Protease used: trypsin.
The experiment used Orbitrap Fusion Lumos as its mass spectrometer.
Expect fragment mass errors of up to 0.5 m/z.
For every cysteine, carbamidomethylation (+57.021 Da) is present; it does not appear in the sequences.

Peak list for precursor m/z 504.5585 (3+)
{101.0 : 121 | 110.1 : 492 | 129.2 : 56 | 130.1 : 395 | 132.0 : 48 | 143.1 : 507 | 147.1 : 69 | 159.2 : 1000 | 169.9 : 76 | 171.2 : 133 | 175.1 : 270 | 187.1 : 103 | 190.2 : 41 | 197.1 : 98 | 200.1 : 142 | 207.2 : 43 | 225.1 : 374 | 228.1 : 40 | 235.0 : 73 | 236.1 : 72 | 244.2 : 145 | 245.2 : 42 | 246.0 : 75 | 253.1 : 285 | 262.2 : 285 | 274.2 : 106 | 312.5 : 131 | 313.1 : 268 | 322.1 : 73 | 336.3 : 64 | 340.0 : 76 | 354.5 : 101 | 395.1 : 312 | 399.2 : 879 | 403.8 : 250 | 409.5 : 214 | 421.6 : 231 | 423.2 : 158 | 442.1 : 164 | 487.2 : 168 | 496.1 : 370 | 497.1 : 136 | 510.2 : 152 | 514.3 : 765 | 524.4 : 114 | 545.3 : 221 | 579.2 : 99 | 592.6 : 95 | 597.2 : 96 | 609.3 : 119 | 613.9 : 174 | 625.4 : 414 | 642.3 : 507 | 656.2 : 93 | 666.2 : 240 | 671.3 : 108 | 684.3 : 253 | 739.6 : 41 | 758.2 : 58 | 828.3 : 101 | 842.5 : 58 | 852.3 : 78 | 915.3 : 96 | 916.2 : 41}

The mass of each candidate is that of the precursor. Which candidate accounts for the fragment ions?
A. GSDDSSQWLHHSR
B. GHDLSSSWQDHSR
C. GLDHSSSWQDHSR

Option C.

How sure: confident, 99%
Fragment annotation: imm W (159.2), y3 (399.2), y4 (514.3), y5 (642.3), a2 (143.1), imm H (110.1), y2 (262.2), y1 (175.1), b7 (684.3), b7-H2O (666.2), y9++ (545.3), y10++ (613.9), b4 (423.2), b5 (510.2), y2-H2O (244.2), y3++ (200.1), b2 (171.2), y11++ (671.3), y6 (828.3), b6-H2O (579.2), b6 (597.2), y7 (915.3), b8-H2O (852.3), y7 iso1 (916.2)